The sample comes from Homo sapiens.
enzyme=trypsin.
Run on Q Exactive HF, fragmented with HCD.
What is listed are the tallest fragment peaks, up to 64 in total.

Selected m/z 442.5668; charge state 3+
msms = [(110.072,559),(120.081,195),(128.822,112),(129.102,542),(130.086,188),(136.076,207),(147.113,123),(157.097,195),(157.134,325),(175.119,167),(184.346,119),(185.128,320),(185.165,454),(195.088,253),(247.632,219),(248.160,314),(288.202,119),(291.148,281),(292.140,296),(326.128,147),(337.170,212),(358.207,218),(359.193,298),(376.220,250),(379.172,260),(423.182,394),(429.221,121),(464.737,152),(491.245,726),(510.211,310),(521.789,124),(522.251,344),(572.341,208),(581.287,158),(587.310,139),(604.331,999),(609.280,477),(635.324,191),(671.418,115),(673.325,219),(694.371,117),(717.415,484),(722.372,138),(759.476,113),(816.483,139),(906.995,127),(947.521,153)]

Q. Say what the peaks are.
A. {"147.113": "y(1) +K", "248.160": "y(2) +T", "376.220": "y(3) +Q", "491.245": "y(4) +D", "604.331": "y(5) +L", "717.415": "y(6) +I", "816.483": "y(7) +V", "947.521": "y(8) +M", "379.172": "b(4)", "510.211": "b(5) +M", "609.280": "b(6) +V", "722.372": "b(7) +I", "129.102": "y(1)-H2O", "130.086": "y(1)-NH3", "358.207": "y(3)-H2O", "359.193": "y(3)-NH3", "587.310": "y(5)-NH3", "581.287": "b(11)-H2O++", "157.097": "a(2)", "694.371": "a(7)", "195.088": "int GH", "292.140": "int PGH", "326.128": "int GHM", "423.182": "int PGHM", "522.251": "int PGHMV", "110.072": "imm(H)"}

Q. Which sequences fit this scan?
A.
* SPGHMVILDQTK | 99%

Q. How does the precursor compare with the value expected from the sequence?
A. The m/z should be 442.5676 in theory, so the error is -1.8 ppm.

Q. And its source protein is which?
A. SAFB-like transcription modulator (SLTM, Q9NWH9), residues 553 to 564.

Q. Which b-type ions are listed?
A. b4, b5, b6 and b7.